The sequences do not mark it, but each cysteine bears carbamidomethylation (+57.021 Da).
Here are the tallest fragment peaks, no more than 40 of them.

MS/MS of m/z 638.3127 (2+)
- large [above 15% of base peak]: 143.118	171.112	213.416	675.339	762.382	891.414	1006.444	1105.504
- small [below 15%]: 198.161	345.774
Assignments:
675.339 y6+
762.382 y7+ +S
891.414 y8+ +E
1006.444 y9+ +D
1105.504 y10+ +V
171.112 b2+ +VA
143.118 a2+
Best candidate: VAVDESATQAER (90%)
Elemental formula: C51H86N16O22
Theoretical neutral mass: 1274.6103 Da
Precursor error: +0.5 ppm
Bonds covered: 5 of 11
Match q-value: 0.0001
Precursor neutral mass: 1274.611 Da

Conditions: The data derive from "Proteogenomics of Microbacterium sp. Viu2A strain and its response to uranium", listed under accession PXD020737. The sample analysed here came from Microbacterium sp. The sample: strain: Viu2A. Proteolysis: trypsin. For these measurements the instrument was Q Exactive HF.